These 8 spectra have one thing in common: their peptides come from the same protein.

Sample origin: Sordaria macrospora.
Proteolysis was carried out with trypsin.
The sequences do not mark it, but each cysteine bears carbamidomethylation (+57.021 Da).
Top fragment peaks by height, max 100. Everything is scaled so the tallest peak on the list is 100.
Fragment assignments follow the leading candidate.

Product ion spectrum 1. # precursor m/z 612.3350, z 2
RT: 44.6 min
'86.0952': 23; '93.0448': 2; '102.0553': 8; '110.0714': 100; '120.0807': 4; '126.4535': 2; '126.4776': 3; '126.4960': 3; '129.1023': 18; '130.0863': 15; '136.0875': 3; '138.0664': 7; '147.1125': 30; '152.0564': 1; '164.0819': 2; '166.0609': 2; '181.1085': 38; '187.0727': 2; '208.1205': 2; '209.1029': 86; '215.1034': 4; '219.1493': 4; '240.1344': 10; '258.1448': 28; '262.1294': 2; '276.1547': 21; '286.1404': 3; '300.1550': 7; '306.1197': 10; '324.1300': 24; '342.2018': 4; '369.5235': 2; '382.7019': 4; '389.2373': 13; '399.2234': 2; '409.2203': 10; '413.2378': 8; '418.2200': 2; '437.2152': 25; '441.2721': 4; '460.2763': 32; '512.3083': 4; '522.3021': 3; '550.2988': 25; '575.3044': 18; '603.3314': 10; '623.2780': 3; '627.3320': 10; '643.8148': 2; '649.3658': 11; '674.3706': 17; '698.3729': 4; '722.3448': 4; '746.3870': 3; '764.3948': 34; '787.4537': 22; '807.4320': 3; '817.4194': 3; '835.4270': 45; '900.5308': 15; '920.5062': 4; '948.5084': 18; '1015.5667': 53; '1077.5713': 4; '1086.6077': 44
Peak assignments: y1 +K = 147.11; y2 +E = 276.15; y3 +L = 389.24; y4 +A = 460.28; y5 +D = 575.30; y6 +V = 674.37; y7 +L = 787.45; y8 +I = 900.53; y9 +D = 1015.57; y10 +A = 1086.61; b2 +HA = 209.10; b3 +D = 324.13; b4 +I = 437.22; b5 +L = 550.30; b6 +V = 649.37; b7 +D = 764.39; b7(2+) = 382.70; b8 +A = 835.43; b8(2+) = 418.22; b9 +L = 948.51; b10 +E = 1077.57; y1-H2O = 129.10; y1-NH3 = 130.09; y2-H2O = 258.14; b3-H2O = 306.12; b7-H2O = 746.39; b8-H2O = 817.42; b8-H2O(2+) = 409.22; a2 = 181.11; a5 = 522.30; a8 = 807.43; prec-H2O(2+) = 603.33; int(AD) = 187.07; int(VD) = 215.10; int(VDA) = 286.14; int(ADI) = 300.16; int(DIL) = 342.20; int(LVDA) = 399.22; int(ADIL) = 413.24; int(DILV) = 441.27; immonium L/I = 86.10; immonium E = 102.06; immonium H = 110.07
Matches:
1) HADILVDALEK	99%

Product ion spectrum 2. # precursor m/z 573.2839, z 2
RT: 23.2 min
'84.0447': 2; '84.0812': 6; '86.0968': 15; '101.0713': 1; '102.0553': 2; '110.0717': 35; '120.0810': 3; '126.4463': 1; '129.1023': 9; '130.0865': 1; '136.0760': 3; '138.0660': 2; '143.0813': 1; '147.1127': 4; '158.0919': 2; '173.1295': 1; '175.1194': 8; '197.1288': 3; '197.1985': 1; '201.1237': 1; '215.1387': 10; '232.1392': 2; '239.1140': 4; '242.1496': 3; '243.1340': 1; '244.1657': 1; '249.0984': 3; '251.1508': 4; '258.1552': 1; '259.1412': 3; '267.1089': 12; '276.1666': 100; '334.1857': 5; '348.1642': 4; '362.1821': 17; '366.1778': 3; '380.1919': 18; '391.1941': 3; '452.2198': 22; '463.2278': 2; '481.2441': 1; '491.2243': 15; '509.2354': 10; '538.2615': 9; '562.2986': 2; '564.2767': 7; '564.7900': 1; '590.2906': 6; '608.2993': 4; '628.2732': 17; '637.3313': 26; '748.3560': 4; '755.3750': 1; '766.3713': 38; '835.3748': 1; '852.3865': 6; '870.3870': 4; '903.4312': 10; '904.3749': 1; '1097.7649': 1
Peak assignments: y1 +R = 175.12; y2 +T = 276.17; y3 +D = 391.19; y4 +F = 538.26; y5 +V = 637.33; y6 +E = 766.37; y7 +H = 903.43; y7(2+) = 452.22; b2 +EL = 243.13; b3 +H = 380.19; b4 +E = 509.24; b5 +V = 608.30; b6 +F = 755.38; y1-NH3 = 158.09; y2-H2O = 258.16; y2-NH3 = 259.14; y6-H2O = 748.36; b3-H2O = 362.18; b4-H2O = 491.22; b5-H2O = 590.29; b7-H2O = 852.39; a1 = 102.06; a2 = 215.14; a4 = 481.24; prec-H2O(2+) = 564.28; int(HE-CO) = 239.11; int(HE-H2O) = 249.10; int(LH) = 251.15; int(HE) = 267.11; int(HEV-H2O) = 348.16; int(HEV) = 366.18; immonium E-H2O = 84.04; immonium L/I = 86.10; immonium H = 110.07; immonium F = 120.08
Matches:
1) ELHEVFDTR	99%

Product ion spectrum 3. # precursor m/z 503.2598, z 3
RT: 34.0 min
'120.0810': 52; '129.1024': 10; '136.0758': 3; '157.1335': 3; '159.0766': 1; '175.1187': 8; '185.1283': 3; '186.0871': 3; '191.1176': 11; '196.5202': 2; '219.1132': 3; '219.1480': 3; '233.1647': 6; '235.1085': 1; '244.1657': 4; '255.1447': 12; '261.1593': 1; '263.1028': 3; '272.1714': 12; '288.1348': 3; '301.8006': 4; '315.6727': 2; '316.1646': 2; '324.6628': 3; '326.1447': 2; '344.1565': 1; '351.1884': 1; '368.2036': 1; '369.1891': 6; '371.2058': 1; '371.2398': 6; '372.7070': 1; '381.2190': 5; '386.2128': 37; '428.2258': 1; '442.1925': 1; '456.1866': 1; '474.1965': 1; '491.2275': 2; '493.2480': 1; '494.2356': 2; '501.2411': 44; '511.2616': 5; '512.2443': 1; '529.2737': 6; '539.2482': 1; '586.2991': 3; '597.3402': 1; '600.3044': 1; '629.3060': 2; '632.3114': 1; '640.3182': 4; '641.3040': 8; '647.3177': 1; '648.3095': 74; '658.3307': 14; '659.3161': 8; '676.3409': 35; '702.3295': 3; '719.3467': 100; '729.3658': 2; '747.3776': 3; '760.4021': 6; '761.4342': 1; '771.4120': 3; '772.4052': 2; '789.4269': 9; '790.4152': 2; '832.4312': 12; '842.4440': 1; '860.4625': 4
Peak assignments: y1 +R = 175.12; y2 +P = 272.17; y3 +N = 386.21; y4 +D = 501.24; y5 +F = 648.31; y6 +A = 719.35; y7 +I = 832.43; b4 = 371.21; b5 +G = 428.23; b6 +T = 529.27; b7 +F = 676.34; b8 +I = 789.43; b9 +A = 860.46; y2-NH3 = 255.14; y3-H2O = 368.20; y3-NH3 = 369.19; b6-H2O = 511.26; b6-NH3 = 512.24; b7-H2O = 658.33; b7-NH3 = 659.32; b8-H2O = 771.41; b8-NH3 = 772.41; b9-H2O = 842.44; a8 = 761.43; int(IA-CO) = 157.13; int(GT) = 159.08; int(IA) = 185.13; int(GQ) = 186.09; int(AF-CO) = 191.12; int(AF) = 219.11; int(FI-CO) = 233.16; int(FD-CO) = 235.11; int(FI) = 261.16; int(FD) = 263.10; int(GQGT) = 344.16; int(FDNP) = 474.20; immonium F = 120.08
Matches:
1) GKGQGTFIAFDNPR	98%

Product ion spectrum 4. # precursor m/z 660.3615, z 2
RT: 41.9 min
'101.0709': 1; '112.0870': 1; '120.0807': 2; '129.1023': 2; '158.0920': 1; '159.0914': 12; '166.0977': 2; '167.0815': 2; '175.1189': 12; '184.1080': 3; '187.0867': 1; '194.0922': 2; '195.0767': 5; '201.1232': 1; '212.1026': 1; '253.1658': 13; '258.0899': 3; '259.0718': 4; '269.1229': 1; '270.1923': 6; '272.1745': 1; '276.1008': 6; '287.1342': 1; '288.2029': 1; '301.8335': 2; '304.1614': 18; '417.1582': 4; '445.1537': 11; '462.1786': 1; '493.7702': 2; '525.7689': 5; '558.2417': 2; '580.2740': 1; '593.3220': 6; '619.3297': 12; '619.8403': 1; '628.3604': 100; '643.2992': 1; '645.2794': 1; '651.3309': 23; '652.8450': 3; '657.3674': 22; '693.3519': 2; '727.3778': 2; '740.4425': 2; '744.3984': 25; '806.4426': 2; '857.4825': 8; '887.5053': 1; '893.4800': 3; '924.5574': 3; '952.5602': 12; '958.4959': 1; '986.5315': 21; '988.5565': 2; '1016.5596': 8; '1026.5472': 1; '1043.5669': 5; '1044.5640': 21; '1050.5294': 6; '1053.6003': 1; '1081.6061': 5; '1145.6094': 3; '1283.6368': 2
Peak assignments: y1 +R = 175.12; y2 +E = 304.16; y4 +FE = 580.27; y5 +I = 693.35; y6 +L = 806.44; y8 +PM[Oxidation] = 1050.53; y8(2+) = 525.77; b2 +LR = 270.19; b6 = 740.44; b7 +F = 887.51; b8 +E = 1016.56; b9 +E = 1145.61; y1-NH3 = 158.09; y2-NH3 = 287.13; y8-CH4SO = 986.53; y8-CH4SO(2+) = 493.77; b2-NH3 = 253.17; b8-CH4SO = 952.56; b9-CH4SO = 1081.61; prec-CH4SO(2+) = 628.36; immonium R-NH3 = 112.09; immonium F = 120.08
Matches:
1) LRPM[Oxidation]LIFEER	99%
Likely also present: QM[Oxidation]WLSPNGTIR (2+), giving b2 = 276.10; y2 = 288.20; b3 = 462.18; y6 = 657.37; y7 = 744.40; y8 = 857.48; y9 = 1043.57

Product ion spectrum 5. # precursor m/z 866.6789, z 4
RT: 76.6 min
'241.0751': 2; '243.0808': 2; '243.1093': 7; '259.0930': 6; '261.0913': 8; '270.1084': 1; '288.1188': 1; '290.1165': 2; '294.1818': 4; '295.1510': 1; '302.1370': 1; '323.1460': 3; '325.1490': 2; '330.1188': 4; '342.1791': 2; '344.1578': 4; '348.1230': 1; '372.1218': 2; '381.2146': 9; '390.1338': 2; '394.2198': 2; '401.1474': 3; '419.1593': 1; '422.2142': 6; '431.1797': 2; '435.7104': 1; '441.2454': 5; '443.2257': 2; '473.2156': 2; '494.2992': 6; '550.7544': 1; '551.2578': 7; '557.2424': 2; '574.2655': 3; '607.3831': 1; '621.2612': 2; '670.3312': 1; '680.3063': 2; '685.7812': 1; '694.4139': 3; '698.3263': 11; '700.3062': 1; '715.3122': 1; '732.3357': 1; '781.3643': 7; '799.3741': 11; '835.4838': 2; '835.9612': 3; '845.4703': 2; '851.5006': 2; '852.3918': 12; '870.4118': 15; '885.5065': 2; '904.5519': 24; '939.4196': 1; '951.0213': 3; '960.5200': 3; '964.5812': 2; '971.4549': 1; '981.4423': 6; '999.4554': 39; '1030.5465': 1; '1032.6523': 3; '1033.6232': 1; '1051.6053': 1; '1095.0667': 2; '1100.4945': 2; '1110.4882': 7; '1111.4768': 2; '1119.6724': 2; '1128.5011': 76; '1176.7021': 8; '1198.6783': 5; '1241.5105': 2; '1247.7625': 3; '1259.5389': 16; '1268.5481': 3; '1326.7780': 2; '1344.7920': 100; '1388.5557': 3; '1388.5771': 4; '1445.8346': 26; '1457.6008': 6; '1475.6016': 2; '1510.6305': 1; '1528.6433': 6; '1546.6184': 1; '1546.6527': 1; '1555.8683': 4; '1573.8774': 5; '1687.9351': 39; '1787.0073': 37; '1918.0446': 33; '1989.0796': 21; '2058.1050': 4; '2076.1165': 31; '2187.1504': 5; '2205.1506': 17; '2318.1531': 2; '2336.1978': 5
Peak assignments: y2 +FK = 294.18; y3 +S = 381.21; y4 +L = 494.30; y5 +I = 607.38; y6 +S = 694.41; y8 +PL = 904.55; y9 +K = 1032.65; y10 +S = 1119.67; y11 +G = 1176.70; y13 +PA = 1344.79; y14 +T = 1445.83; y15 +Q = 1573.88; y16 +N = 1687.94; y17 +V = 1787.01; y18 +M = 1918.04; y19 +A = 1989.08; y20 +S = 2076.12; y21 +E = 2205.15; y22 +M = 2336.20; b4 = 323.15; b5 +V = 422.21; b6 +E = 551.26; b7 +F = 698.33; b8 +T = 799.37; b9 +A = 870.41; b9(2+) = 435.71; b10 +E = 999.46; b11 +E = 1128.50; b12 +M = 1259.54; b13 +E = 1388.58; b14 +S = 1475.60; b15 +A = 1546.65; y13-H2O = 1326.78; y15-H2O = 1555.87; y16-NH3(2+) = 835.96; y17-NH3(2+) = 885.51; y18-NH3(2+) = 951.02; y20-H2O = 2058.11; y21-H2O = 2187.15; b7-H2O = 680.31; b8-H2O = 781.36; b9-H2O = 852.39; b10-H2O = 981.44; b11-H2O = 1110.49; b12-H2O = 1241.51; b12-H2O(2+) = 621.26; b13-H2O(2+) = 685.78; b14-H2O = 1457.60; b15-H2O = 1528.64; a4 = 295.15; a5 = 394.22; a7 = 670.33; a10 = 971.45; a11 = 1100.49; int(EM-H2O) = 243.08; int(NQ) = 243.11; int(EE) = 259.09; int(EM) = 261.09; int(ESA-H2O) = 270.11; int(ESA) = 288.12; int(SAM) = 290.12; int(TAE) = 302.14; int(VNQ) = 342.18; int(NQT) = 344.16; int(MES) = 348.12; int(EEM-H2O) = 372.12; int(EEM) = 390.13; int(MESA) = 419.16; int(TAEE) = 431.18; int(PAGSK) = 441.25; int(VNQT) = 443.23; int(MVNQ) = 473.22
Matches:
1) GGAHVEFTAEEMESAMVNQTPAGSKPLSILSFK	99%

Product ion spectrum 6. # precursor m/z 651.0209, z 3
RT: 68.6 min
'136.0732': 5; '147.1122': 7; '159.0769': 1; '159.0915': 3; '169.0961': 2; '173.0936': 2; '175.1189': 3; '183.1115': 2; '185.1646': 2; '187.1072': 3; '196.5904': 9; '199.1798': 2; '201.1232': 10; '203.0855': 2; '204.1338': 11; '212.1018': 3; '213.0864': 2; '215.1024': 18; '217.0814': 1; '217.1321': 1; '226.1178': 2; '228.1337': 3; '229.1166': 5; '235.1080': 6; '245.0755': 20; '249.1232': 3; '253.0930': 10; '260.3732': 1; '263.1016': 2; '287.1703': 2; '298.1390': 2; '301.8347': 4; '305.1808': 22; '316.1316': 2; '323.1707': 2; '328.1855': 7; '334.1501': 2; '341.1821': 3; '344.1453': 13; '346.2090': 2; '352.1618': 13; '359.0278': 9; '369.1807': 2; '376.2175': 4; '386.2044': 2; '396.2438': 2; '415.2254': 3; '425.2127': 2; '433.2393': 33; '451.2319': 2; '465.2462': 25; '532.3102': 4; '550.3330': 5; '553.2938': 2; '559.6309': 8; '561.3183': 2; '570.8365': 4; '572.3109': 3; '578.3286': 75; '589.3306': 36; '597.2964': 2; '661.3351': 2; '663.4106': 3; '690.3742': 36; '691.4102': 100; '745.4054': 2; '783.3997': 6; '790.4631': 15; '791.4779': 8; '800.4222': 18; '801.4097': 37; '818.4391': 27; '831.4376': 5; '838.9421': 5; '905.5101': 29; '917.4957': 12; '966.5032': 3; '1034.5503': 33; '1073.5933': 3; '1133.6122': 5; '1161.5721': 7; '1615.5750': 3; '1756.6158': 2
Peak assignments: y1 +K = 147.11; y2 +G = 204.13; y3 +T = 305.18; y4 +A = 376.22; y5 +G = 433.24; y6 +V = 532.31; y7 +G = 589.33; y8 +T = 690.37; y9 +Q = 818.44; y10 +V = 917.50; y12 +DE = 1161.57; b2 +HD = 253.09; b3 +V = 352.16; b4 +L = 465.25; b5 +L = 578.33; b6 +I = 691.41; b6(2+) = 346.21; b8 +VD = 905.51; b9 +E = 1034.55; b10 +V = 1133.61; y2-NH3 = 187.11; y3-H2O = 287.17; y5-H2O = 415.23; y7-NH3 = 572.31; y9-H2O = 800.42; y9-NH3 = 801.41; b3-H2O = 334.15; a5 = 550.33; int(TG) = 159.08; int(AT) = 173.09; int(EV-CO) = 201.12; int(DV) = 215.10; int(DE-CO) = 217.08; int(VQ) = 228.13; int(EV) = 229.12; int(DE) = 245.08; int(DVL) = 328.19; int(VDE) = 344.15; int(VQTG) = 386.20
Matches:
1) HDVLLIVDEVQTGVGATGK	99%

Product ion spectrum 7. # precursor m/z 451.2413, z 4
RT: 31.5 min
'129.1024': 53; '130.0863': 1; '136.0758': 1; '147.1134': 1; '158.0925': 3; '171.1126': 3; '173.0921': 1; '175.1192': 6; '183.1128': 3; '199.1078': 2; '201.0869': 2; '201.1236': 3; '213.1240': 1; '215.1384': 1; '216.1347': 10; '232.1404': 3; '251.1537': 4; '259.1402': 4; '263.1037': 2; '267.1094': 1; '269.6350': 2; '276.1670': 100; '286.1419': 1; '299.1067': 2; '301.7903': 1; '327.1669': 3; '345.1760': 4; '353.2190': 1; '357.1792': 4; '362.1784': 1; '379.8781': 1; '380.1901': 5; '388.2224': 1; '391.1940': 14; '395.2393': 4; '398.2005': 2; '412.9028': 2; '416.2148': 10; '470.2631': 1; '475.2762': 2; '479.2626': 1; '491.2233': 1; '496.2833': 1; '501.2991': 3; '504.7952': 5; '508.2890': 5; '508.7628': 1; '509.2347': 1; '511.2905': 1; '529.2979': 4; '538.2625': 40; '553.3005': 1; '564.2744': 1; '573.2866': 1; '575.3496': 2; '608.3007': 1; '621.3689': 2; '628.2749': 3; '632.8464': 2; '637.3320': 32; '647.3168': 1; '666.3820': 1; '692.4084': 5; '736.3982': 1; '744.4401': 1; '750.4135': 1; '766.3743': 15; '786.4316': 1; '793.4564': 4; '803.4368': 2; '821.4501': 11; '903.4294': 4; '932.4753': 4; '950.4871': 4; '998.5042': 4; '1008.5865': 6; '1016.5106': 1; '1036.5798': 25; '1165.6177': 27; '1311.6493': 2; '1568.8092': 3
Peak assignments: y1 +R = 175.12; y2 +T = 276.17; y3 +D = 391.19; y4 +F = 538.26; y4(2+) = 269.64; y5 +V = 637.33; y6 +E = 766.37; y7 +H = 903.43; y8 +L = 1016.51; y8(2+) = 508.76; y9(2+) +E = 573.29; b2 +SK = 216.13; b3 +E = 345.18; b3(2+) = 173.09; b4 +A = 416.21; b5 +I = 529.30; b7 +KE = 786.43; b9 +LH = 1036.58; b10 +E = 1165.62; b11(2+) +V = 632.85; y1-NH3 = 158.09; y2-NH3 = 259.14; y8-H2O = 998.50; y9-H2O(2+) = 564.27; y13-H2O = 1568.81; b2-NH3 = 199.11; b3-H2O = 327.17; b4-H2O = 398.20; b5-H2O = 511.29; a4 = 388.22; a9 = 1008.59; int(EA) = 201.09; int(FD) = 263.10; int(HE) = 267.11; int(ELH) = 380.19; int(LHEV) = 479.26; int(KELH) = 508.29; int(ELHE) = 509.23
Matches:
1) SKEAIKELHEVFDTR	99%

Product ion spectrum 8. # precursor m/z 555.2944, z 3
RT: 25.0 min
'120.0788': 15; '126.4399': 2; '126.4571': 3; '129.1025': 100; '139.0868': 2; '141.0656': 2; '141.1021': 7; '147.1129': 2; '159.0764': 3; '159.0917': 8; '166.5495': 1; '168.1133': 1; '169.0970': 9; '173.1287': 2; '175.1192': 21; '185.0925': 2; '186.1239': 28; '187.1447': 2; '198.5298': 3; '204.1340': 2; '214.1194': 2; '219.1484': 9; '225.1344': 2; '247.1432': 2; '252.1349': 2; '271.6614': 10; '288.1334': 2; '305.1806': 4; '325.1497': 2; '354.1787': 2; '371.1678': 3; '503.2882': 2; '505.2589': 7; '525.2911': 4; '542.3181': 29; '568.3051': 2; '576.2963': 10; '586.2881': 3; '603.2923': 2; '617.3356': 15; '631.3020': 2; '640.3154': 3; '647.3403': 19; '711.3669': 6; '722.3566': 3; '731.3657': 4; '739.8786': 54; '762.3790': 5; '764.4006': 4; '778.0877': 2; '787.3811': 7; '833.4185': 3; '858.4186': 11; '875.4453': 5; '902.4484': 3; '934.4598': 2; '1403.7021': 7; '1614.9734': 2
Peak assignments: y1 +R = 175.12; y4 +NPR = 542.32; y4(2+) = 271.66; y7 +AFD = 875.45; y9(2+) +FI = 568.31; y11(2+) +GT = 647.34; y12(2+) +Q = 711.37; y13(2+) +G = 739.88; b2 +GK = 186.12; y4-NH3 = 525.29; y5-NH3 = 640.32; y6-NH3 = 787.38; y7-NH3 = 858.42; y13-NH3(2+) = 731.37; b2-H2O = 168.11; b2-NH3 = 169.10; b3-H2O = 225.13; b4-NH3 = 354.18; int(GT-H2O) = 141.07; int(GT) = 159.08; immonium F = 120.08
Matches:
1) GKGQGTFIAFDNPRR	99%

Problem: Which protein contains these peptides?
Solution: 4-aminobutyrate aminotransferase (SMACR_01953, A0A8S8ZN27).

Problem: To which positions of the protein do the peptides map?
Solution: SKEAIKELHEVFDTR (71-85), ELHEVFDTR (77-85), GGAHVEFTAEEMESAMVNQTPAGSKPLSILSFK (201-233), HDVLLIVDEVQTGVGATGK (335-353), GKGQGTFIAFDNPR (452-465), GKGQGTFIAFDNPRR (452-466), LRPMLIFEER (490-499), HADILVDALEK (500-510).

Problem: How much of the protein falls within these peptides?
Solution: 20%, that is 103 of 516 residues.